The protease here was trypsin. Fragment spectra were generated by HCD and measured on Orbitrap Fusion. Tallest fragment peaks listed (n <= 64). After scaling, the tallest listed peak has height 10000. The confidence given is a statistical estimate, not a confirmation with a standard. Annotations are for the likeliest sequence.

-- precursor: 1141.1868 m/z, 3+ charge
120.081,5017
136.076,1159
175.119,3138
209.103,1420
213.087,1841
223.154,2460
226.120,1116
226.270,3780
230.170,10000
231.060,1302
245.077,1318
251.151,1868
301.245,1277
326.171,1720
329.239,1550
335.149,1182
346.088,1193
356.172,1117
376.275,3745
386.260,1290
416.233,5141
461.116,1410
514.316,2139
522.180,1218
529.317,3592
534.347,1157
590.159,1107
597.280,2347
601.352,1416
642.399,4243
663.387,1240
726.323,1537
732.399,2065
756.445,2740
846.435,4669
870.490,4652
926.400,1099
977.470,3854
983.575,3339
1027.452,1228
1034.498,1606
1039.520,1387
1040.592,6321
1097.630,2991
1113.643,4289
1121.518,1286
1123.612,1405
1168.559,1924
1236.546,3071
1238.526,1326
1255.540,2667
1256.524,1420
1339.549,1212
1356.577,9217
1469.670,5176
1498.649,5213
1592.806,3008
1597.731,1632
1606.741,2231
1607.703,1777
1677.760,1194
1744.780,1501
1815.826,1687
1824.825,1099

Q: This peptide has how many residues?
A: It has 28 residues.

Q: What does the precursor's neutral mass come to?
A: The m/z less the proton mass (1.00728), all multiplied by 3, is 3420.539 Da.

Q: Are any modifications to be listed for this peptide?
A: Yes, record a TMT 6/10/11-plex tag on the N-terminus and carbamidomethylation on C27.

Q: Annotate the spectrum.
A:
120.08 F immonium
136.08 Y immonium
175.12 y1
209.10 y3-17^2
223.15 HI-28 internal
230.17 intact tag
251.15 HI internal
301.25 a1
329.24 b1
335.15 y2
356.17 FAH internal
386.26 b2
514.32 b3
597.28 y4
601.35 b4
726.32 y5
732.40 b5
846.44 b6
926.40 y7
977.47 b7
1027.45 y8
1034.50 b8
1121.52 b9
1236.55 b10
1238.53 y10-17
1255.54 y10
1339.55 y11-17
1356.58 y11
1469.67 y12
1498.65 b12
1597.73 b13
1606.74 y13
1677.76 y14
1744.78 b14
1815.83 b15
1824.83 y15

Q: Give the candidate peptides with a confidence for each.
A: (tmt)-VGQSMNMGSDFDVFAHITNNTAEEYVC(cam)R - secure